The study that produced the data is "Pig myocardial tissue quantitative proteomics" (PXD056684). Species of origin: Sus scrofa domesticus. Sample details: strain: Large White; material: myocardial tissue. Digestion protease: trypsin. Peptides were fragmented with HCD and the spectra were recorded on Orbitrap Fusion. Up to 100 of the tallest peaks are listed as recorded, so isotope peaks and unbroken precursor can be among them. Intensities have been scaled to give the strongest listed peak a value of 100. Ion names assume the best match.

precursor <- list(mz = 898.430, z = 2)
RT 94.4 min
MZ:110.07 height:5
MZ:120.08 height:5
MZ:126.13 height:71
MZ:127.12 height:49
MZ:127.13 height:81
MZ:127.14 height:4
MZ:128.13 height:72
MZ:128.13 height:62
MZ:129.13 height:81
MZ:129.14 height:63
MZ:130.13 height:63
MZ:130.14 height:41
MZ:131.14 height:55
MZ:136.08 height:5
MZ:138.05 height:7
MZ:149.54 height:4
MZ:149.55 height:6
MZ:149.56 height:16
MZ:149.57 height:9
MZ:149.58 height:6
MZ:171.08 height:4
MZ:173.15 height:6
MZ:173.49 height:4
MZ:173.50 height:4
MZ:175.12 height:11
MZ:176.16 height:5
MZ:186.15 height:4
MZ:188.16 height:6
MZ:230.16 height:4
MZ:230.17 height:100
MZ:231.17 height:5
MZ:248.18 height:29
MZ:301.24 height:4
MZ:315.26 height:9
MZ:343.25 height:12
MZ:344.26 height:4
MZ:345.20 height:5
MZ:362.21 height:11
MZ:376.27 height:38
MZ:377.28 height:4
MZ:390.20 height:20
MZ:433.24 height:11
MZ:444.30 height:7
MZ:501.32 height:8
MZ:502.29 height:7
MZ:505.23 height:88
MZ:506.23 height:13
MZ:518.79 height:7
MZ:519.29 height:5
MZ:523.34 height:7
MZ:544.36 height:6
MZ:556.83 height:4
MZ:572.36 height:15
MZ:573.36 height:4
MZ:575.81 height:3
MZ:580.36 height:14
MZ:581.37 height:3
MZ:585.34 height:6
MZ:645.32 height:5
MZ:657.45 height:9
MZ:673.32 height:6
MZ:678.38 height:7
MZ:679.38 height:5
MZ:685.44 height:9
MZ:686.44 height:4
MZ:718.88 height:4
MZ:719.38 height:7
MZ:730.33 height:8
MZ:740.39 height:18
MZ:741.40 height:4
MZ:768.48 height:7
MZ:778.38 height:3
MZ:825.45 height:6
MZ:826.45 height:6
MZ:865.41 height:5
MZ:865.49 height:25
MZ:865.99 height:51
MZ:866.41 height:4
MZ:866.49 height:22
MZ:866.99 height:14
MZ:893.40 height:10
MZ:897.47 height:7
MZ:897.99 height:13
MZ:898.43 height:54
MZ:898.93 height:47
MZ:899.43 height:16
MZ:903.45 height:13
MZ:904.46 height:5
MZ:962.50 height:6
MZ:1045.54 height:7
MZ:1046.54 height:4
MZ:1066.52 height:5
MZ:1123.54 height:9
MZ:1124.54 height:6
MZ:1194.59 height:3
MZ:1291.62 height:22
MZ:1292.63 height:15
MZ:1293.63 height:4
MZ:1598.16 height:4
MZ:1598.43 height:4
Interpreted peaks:
* 376.27 = y1
* 523.34 = y2
* 580.36 = y3
* 740.39 = y4
* 903.45 = y5
* 1066.52 = y6
* 1123.54 = y7
* 1291.62 = y9
* 390.20 = b1
* 505.23 = b2
* 673.32 = b4
* 730.33 = b5
* 893.40 = b6
* 362.21 = a1
* 645.32 = a4
* 865.41 = a6
* 898.43 = precursor++
* 120.08 = Imm-F
* 136.08 = Imm-Y
* 230.17 = tag ion
* 126.13 = tag reporter
* 127.12 = tag reporter
* 127.13 = tag reporter
* 127.14 = tag reporter
* 128.13 = tag reporter
* 128.13 = tag reporter
* 129.13 = tag reporter
* 129.14 = tag reporter
* 130.13 = tag reporter
* 130.14 = tag reporter
* 131.14 = tag reporter
* 231.17 = tag ion isotope
* 377.28 = y1 isotope
* 506.23 = b2 isotope
* 581.37 = y3 isotope
* 741.40 = y4 isotope
* 866.41 = a6 isotope
* 898.93 = precursor++ isotope
* 899.43 = precursor++ 2nd isotope
* 904.46 = y5 isotope
* 1124.54 = y7 isotope
* 1292.63 = y9 isotope
* 1293.63 = y9 2nd isotope
Potential peptides:
1) (tmt)-C(cam)DPAGYYC(cam)GFK(tmt)	near certain
Share of listed intensity explained: 72%; Bond coverage: 9 of 10; Observed mass: 1794.845 Da; Residues whose order the peaks leave open: P3-A4
Likely also present: (tmt)-LTGAIM(ox)HFGNMK(tmt)/2 at m/z 897.49, with b2 444.30, b3 501.32, b4 572.36, y4 678.38, b5 685.44, y5 825.45, y6 962.50